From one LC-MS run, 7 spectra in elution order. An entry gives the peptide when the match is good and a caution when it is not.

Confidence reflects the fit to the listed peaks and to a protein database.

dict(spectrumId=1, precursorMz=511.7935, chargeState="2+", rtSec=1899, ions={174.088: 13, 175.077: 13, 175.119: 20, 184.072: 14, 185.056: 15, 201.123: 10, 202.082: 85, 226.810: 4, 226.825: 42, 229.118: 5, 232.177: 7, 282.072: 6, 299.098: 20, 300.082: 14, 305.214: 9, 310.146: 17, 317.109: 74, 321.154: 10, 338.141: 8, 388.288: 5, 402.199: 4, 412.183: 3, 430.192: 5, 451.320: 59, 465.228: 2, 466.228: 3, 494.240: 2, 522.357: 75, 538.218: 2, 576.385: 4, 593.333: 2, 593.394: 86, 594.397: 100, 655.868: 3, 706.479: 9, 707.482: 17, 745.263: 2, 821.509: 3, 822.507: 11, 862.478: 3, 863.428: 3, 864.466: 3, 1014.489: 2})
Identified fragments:
451.320: y(1)+ +K[TMTpro]
522.357: y(2)+ +A
593.394: y(3)+ +A
706.479: y(4)+ +I
821.509: y(5)+ +D
202.082: b(2)+ +NS
317.109: b(3)+ +D
430.192: b(4)+ +I
184.072: b(2)-H2O+
185.056: b(2)-NH3+
299.098: b(3)-H2O+
300.082: b(3)-NH3+
412.183: b(4)-H2O+
174.088: a(2)+
402.199: a(4)+
201.123: internal-DI-CO
229.118: internal-DI
305.214: intact tag
Proposed peptide: NSDIAAK[TMTpro]
Estimated confidence: 0.99
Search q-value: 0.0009

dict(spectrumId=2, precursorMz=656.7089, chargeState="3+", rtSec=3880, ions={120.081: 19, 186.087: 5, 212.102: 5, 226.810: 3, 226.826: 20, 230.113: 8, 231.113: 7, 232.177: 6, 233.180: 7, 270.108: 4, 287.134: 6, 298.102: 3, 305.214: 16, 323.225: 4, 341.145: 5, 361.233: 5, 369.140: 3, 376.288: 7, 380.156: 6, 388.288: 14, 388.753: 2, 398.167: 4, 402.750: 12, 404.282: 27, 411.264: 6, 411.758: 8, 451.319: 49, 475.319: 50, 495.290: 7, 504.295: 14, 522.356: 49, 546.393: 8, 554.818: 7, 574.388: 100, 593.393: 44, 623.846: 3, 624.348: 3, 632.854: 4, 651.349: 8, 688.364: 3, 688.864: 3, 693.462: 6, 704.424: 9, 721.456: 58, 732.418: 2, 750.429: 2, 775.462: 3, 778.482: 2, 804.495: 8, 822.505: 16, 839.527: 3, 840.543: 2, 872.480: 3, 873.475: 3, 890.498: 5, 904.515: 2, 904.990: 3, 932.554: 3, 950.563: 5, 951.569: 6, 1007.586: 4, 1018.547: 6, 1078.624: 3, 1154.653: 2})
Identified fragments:
451.319: y(1)+ +K[TMTpro]
522.356: y(2)+ +A
593.393: y(3)+ +A
1018.547: y(8)+
404.282: b(1)+ +[TMTpro]-V
475.319: b(2)+ +A
574.388: b(3)+ +V
721.456: b(4)+ +F
822.505: b(5)+ +T
950.563: b(6)+ +Q
1007.586: b(7)+ +G
1078.624: b(8)+ +A
704.424: y(4)-H2O+
775.462: y(5)-H2O+
872.480: y(6)-H2O+
688.864: y(11)-H2O++
804.495: b(5)-H2O+
932.554: b(6)-H2O+
376.288: a(1)+
546.393: a(3)+
693.462: a(4)+
186.087: internal-QG
212.102: internal-TQ-H2O
230.113: internal-TQ
287.134: internal-TQG
298.102: internal-N[Ammonia-loss]AE
369.140: internal-AN[Ammonia-loss]AE
120.081: imm F
305.214: intact tag
951.569: b(6)+ iso1
Proposed peptide: [TMTpro]-VAVFTQGAN[Ammonia-loss]AEAAK[TMTpro]
Estimated confidence: 0.75

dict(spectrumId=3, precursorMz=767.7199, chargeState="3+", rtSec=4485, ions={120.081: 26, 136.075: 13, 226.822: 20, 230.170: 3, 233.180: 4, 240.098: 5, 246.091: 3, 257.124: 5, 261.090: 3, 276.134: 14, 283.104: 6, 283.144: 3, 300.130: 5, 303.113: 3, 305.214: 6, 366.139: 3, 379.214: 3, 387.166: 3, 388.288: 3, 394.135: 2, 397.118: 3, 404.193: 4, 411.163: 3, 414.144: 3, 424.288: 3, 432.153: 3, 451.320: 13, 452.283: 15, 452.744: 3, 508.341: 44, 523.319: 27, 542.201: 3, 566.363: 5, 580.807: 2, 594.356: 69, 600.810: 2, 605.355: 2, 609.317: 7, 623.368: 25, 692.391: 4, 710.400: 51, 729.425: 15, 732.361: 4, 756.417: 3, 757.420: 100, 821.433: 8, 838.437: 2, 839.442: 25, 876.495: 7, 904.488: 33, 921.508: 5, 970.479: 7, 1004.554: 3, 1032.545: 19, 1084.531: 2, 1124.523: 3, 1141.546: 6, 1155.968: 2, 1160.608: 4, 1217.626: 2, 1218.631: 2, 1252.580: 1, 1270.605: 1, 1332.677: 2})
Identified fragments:
451.320: y(1)+ +K[TMTpro]
508.341: y(2)+ +G
623.368: y(3)+ +N[Deamidated]
710.400: y(4)+ +S
839.442: y(5)+ +E
970.479: y(6)+ +M
1084.531: y(7)+ +N
1141.546: y(8)+ +G
452.283: b(1)+ +[TMTpro]-F
523.319: b(2)+ +A
594.356: b(3)+ +A
757.420: b(4)+ +Y
904.488: b(5)+ +F
1032.545: b(6)+ +Q
1160.608: b(7)+ +Q
1217.626: b(8)+ +G
605.355: y(3)-H2O+
692.391: y(4)-H2O+
821.433: y(5)-H2O+
1124.523: y(8)-NH3+
1252.580: y(9)-NH3+
424.288: a(1)+
566.363: a(3)+
729.425: a(4)+
876.495: a(5)+
1004.554: a(6)+
246.091: internal-NM
257.124: internal-QQ
261.090: internal-ME
276.134: internal-FQ
300.130: internal-QGN
303.113: internal-GNM
404.193: internal-FQQ
432.153: internal-GNME
120.081: imm F
136.075: imm Y
305.214: intact tag
1218.631: b(8)+ iso1
Proposed peptide: [TMTpro]-FAAYFQQGNMESN[Deamidated]GK[TMTpro]
Estimated confidence: 0.99
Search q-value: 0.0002

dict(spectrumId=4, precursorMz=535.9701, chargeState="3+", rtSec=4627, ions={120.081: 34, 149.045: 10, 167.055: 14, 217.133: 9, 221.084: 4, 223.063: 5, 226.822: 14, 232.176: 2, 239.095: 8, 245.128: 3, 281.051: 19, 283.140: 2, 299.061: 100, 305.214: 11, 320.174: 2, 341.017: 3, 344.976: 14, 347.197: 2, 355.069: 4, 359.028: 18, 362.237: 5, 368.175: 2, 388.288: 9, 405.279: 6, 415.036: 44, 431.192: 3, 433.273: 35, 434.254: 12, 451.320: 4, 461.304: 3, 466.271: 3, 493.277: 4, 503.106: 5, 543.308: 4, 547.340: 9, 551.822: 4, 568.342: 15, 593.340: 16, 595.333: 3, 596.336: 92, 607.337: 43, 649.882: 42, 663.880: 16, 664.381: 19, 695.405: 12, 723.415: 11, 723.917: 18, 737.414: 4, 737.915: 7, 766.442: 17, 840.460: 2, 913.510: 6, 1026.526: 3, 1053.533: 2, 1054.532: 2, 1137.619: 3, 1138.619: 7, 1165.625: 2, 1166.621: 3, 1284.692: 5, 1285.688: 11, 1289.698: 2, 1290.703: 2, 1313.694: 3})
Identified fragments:
451.320: y(1)+ +K[TMTpro]
695.405: y(3)+ +D[Dehydrated]F
766.442: y(4)+ +A
913.510: y(5)+ +F
362.237: b(1)+ +[TMTpro]-G
433.273: b(2)+ +A
596.336: b(3)+ +Y
840.460: b(5)+ +PF
405.279: a(2)+
568.342: a(3)+
120.081: imm F
305.214: intact tag
Proposed peptide: [TMTpro]-GAYPFAD[Dehydrated]FK[TMTpro]
Estimated confidence: 0.80

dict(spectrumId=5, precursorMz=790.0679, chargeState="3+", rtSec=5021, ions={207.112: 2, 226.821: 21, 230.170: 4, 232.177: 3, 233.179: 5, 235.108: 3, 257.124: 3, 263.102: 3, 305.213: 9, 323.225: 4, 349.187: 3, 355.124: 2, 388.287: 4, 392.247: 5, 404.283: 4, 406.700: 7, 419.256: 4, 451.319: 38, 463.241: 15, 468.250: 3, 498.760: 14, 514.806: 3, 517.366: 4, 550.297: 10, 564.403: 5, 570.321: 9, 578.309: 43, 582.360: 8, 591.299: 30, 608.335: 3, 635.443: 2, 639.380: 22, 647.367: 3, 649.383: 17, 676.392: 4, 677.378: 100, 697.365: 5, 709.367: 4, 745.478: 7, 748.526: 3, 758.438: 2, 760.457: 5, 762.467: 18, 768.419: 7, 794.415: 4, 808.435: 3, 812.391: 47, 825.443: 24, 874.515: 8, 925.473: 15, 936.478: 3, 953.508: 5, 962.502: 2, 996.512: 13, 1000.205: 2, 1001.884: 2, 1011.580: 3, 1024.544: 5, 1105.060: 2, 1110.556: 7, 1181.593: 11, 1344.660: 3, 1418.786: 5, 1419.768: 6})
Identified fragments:
451.319: y(1)+ +K[TMTpro]
582.360: y(2)+ +M
639.380: y(3)+ +G
768.419: y(4)+ +E
825.443: y(5)+ +G
953.508: y(6)+ +Q
1024.544: y(7)+ +A
419.256: b(1)+ +[TMTpro]-N
550.297: b(2)+ +M
697.365: b(3)+ +F
812.391: b(4)+ +D
925.473: b(5)+ +L
996.512: b(6)+ +A
1110.556: b(7)+ +N
1181.593: b(8)+ +A
1344.660: b(9)+ +Y
936.478: y(6)-NH3+
468.250: y(6)-H2O++
257.124: internal-ANA
305.213: intact tag
Proposed peptide: [TMTpro]-NMFDLANAYAQGEGMK[TMTpro]
Estimated confidence: 0.99
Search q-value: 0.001

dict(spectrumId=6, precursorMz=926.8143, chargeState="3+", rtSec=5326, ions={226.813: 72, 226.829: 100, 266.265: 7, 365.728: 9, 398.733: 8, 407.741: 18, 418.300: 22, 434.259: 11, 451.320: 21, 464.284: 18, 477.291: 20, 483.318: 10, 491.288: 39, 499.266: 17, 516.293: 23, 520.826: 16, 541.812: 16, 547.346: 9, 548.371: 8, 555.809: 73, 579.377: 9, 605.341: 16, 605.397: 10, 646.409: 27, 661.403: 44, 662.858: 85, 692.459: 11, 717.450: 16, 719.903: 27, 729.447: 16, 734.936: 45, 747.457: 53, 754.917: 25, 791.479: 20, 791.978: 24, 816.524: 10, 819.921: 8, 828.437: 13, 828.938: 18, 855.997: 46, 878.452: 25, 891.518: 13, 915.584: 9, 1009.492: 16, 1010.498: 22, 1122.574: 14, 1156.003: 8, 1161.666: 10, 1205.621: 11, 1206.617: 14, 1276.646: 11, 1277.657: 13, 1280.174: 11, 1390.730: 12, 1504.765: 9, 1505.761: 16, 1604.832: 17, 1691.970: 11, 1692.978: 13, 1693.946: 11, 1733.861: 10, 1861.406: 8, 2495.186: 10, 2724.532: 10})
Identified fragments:
516.293: y(4)+
878.452: y(8)+
1009.492: y(9)+ +M
1122.574: y(10)+ +I
418.300: b(1)+ +[TMTpro]-I
646.409: b(3)+ +VE
747.457: b(4)+ +T
491.288: b(6)++ +PH
555.809: b(7)++ +E
605.341: b(8)++ +V
662.858: b(9)++ +D
754.917: b(11)++ +LA
828.437: b(12)++ +M[Oxidation]
499.266: y(4)-NH3+
1205.621: y(11)-CH4SO+
1276.646: y(12)-CH4SO+
1504.765: y(14)-CH4SO+
729.447: b(4)-H2O+
828.938: b(12)++ iso1
1010.498: y(9)+ iso1
1206.617: y(11)-CH4SO+ iso1
1277.657: y(12)-CH4SO+ iso1
1505.761: y(14)-CH4SO+ iso1
Proposed peptide: [TMTpro]-IVETPHEVDLAM[Oxidation]IMGTGFPPFR isolated at M+1
Estimated confidence: 0.98
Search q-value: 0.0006
From protein: enoyl-CoA hydratase (Bd1836, Q6MM12)
Location: 647-668

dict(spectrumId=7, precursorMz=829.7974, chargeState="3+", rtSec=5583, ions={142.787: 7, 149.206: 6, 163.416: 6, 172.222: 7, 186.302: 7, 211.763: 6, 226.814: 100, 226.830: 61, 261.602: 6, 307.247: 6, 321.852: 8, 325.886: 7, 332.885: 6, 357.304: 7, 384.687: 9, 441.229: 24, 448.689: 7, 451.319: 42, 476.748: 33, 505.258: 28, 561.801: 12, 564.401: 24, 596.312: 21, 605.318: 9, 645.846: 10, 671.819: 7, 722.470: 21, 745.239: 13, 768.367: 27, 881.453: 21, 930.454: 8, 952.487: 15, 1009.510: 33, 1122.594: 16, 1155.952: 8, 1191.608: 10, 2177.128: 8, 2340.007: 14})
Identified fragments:
451.319: y(1)+ +K[TMTpro]
564.401: y(2)+ +I
722.470: y(4)+ +SA
768.367: b(5)+
881.453: b(6)+ +I
952.487: b(7)+ +A
1009.510: b(8)+ +G
1122.594: b(9)+ +L
1191.608: b(10)-H2O+
Proposed peptide: [TMTpro]-TMACGIAGLSVAADSLSAIK[TMTpro]
Estimated confidence: 0.90
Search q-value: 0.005

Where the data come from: The digestion used trypsin. Spectra from Orbitrap Fusion Lumos.